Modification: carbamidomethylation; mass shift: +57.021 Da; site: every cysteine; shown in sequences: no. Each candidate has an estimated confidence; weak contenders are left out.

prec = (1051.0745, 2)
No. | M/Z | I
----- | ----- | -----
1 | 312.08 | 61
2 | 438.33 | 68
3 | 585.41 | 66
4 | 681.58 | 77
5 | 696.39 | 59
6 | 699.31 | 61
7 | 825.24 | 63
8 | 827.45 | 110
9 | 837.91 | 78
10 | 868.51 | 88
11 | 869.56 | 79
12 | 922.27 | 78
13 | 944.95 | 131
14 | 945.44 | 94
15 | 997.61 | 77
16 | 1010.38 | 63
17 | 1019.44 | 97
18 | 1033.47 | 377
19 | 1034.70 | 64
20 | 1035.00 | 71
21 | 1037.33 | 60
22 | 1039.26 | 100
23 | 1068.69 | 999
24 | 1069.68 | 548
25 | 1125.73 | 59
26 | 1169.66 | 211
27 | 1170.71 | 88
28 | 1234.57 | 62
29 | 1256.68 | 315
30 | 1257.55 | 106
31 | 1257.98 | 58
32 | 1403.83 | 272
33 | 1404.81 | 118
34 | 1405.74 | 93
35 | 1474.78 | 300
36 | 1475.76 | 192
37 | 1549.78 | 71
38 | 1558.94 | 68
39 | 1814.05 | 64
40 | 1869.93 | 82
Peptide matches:
  LALESIAFSTPPSKLEELR	0.90
Chemical formula: C95H157N23O30 | Theoretical neutral mass: 2100.1467 Da | Precursor mass error: -5.8 ppm | Share of listed intensity explained: 67% | Backbone bonds with an ion: 7 of 18 | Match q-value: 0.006 | Source protein: Non-specific serine/threonine protein kinase (AB1Y20_001967, A0AB34J833) | Position in protein: 384-402 | Taxon: Prymnesium parvum | Neutral mass: 2100.134 Da | Residues whose order the peaks leave open: L1-E4, S5-I6, P11-E17, L18-R19
Peak identities:
| m/z | ion |
|---|---|
| 585.41 | y10^2+ |
| 827.45 | b8-H2O |
| 837.91 | y15^2+ |
| 1033.47 | b10 |
| 1068.69 | y9 |
| 1069.68 | y9 iso1 |
| 1169.66 | y10 |
| 1170.71 | y10 iso1 |
| 1256.68 | y11 |
| 1257.55 | y11 iso1 |
| 1403.83 | y12 |
| 1404.81 | y12 iso1 |
| 1474.78 | y13 |
| 1475.76 | y13 iso1 |
| 1814.05 | b17 |

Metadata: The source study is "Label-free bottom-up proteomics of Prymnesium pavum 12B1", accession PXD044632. The biological source of the sample is Prymnesium parvum. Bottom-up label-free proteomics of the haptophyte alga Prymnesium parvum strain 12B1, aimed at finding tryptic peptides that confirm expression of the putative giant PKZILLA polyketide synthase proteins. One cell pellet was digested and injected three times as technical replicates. enzyme=trypsin. For these measurements the instrument was Orbitrap Fusion and fragmentation was done by CID. The fragment scans are low resolution (about ±0.5 m/z).